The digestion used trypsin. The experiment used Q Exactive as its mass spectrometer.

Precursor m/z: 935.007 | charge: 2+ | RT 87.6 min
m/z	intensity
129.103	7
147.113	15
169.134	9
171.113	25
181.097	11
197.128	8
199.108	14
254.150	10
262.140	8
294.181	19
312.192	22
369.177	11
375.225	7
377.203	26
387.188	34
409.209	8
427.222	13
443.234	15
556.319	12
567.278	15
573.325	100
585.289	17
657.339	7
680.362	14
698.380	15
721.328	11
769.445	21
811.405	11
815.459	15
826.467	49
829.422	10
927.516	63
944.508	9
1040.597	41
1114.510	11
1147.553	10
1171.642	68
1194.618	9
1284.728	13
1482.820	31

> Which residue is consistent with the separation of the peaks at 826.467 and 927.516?
It works out to 101.049, which fits threonine (T) (residue mass 101.048).

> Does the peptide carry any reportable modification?
No reportable modification.

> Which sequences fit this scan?
1. IGTDPTIMLTGPVPVTEK (prob. 99%)

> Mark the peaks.
* 129.103 = y1-H2O
* 147.113 = y1
* 169.134 = PV-CO internal
* 171.113 = b2
* 181.097 = PT-H2O internal
* 197.128 = PV internal
* 199.108 = PT internal
* 254.150 = b3-H2O
* 294.181 = PVP internal
* 312.192 = PTI internal
* 369.177 = b4-H2O
* 377.203 = y3
* 387.188 = b4
* 427.222 = DPTI internal
* 443.234 = PTIM internal
* 556.319 = PTIML internal
* 567.278 = b6-H2O
* 573.325 = y5
* 585.289 = b6
* 680.362 = b7-H2O
* 769.445 = y7
* 811.405 = b8-H2O
* 826.467 = y8
* 927.516 = y9
* 1040.597 = y10
* 1171.642 = y11
* 1284.728 = y12
* 1482.820 = y14

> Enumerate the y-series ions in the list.
y1, y3, y5, y7, y8, y9, y10, y11, y12 and y14.